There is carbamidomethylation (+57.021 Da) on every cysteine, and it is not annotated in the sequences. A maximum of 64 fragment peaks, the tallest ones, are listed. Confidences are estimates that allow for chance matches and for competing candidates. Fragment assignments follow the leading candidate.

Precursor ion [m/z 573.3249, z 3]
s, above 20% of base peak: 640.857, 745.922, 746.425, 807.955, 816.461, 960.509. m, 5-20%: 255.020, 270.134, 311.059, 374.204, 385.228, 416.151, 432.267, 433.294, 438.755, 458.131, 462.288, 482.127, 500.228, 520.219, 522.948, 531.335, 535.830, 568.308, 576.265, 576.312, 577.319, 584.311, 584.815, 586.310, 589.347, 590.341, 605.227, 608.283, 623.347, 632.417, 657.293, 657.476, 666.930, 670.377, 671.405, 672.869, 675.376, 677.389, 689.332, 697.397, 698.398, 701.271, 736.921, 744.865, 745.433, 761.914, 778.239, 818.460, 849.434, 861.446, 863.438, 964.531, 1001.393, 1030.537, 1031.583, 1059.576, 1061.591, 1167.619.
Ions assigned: y3 432.267 | y4 531.335 | internal PILHD 576.312 | y10++ 584.311 | y10++ isotope 584.815 | y11++ 640.857 | y12++ 697.397 | y13-H2O++ 736.921 | y6 745.433 | y13++ 745.922 | y13++ isotope 746.425 | y7 816.461 | y9 1030.537 | y10 1167.619
Possible peptides:
1) NIPILHDVADVVWVK: 99%
PTMs: none
Formula: C81H128N20O21
Precursor mass error: -2.0 ppm
Backbone bonds with an ion: 9 of 14
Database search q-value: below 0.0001
Neutral mass: 1716.953 Da

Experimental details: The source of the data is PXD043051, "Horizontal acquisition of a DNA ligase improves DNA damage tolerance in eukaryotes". Source species: Adineta vaga. Experimental condition: material: whole animal soluble protein extract. enzyme=trypsin. Instrument | timsTOF Pro.